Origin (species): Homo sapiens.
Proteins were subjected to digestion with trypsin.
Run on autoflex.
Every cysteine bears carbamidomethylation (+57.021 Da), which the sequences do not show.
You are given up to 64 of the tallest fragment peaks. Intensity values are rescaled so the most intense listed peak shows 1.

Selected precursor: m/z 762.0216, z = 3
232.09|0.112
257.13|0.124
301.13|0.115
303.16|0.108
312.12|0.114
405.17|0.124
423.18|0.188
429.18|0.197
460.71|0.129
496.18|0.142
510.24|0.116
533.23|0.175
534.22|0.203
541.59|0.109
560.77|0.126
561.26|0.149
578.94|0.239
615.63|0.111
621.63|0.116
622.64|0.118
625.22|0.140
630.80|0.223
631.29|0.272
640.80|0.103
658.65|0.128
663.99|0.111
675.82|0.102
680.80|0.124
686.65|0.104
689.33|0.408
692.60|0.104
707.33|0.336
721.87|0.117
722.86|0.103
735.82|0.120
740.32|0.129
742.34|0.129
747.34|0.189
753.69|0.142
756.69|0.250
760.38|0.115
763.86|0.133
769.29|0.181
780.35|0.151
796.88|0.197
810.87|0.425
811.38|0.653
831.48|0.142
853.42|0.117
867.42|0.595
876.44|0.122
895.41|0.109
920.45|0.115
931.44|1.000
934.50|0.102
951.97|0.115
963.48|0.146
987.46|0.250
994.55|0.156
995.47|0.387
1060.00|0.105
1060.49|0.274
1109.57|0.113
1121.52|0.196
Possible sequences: {"YHQPGHEAVTSAVDQLQQEF": "almost certain"}
PTMs: none | Theoretical neutral mass: 2283.0556 Da | Mass error: -5.5 ppm | Explained intensity: 48% | Bond coverage: 11 of 19 | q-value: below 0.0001 | From protein: CD151 antigen (CD151, P48509) | Position in protein: 134-153 | Taxon: Homo sapiens | Neutral mass: 2283.043 Da | Order not shown by the fragments: Y1-H2, P4-A8, S11-V13, D14-Q15
Peak annotations: 931.44 (b17^2); 811.38 (b15^2 M+1); 867.42 (b16^2); 810.87 (b15^2); 689.33 (b13^2); 995.47 (b18^2); 1060.49 (y9-NH3); 631.29 (b12-NH3^2); 630.80 (b12-H2O^2); 534.22 (y4-NH3); 429.18 (b3); 423.18 (y3); 533.23 (y4-H2O); 460.71 (b8^2); 560.77 (b10^2); 257.13 (int(QQ)); 405.17 (y3-H2O); 510.24 (b9^2); 301.13 (b2); 1060.00 (b19^2)